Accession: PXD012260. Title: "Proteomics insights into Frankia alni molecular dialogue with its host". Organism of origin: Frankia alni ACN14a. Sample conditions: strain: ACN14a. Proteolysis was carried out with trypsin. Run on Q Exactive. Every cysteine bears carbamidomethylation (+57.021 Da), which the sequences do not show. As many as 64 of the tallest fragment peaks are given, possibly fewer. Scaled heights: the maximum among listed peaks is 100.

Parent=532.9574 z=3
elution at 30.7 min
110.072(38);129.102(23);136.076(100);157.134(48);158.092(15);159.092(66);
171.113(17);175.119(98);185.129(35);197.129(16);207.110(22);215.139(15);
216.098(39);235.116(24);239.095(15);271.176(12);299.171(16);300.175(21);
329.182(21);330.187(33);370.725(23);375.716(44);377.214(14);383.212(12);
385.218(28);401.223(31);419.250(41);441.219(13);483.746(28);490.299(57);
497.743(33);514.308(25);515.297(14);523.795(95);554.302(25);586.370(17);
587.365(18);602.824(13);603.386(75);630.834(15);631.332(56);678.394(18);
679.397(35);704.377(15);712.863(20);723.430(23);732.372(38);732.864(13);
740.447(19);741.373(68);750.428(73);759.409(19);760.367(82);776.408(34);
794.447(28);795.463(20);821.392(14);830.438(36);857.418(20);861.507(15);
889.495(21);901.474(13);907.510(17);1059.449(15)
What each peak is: {"175.12": "y1 +R", "377.21": "y3 +TT", "490.30": "y4 +L", "603.39": "y5 +L", "740.45": "y6 +H", "370.73": "y6(2+)", "419.25": "y7(2+) +P", "760.37": "b6", "857.42": "b7 +P", "497.74": "b8(2+) +H", "158.09": "y1-NH3", "732.37": "a6", "110.07": "Imm-H"}
Best candidate: LRMETEPHLLTTR [99%]
Modified residues: none; Monoisotopic mass: 1595.8454 Da; Intensity explained: 28%; Bond coverage: 6 of 12; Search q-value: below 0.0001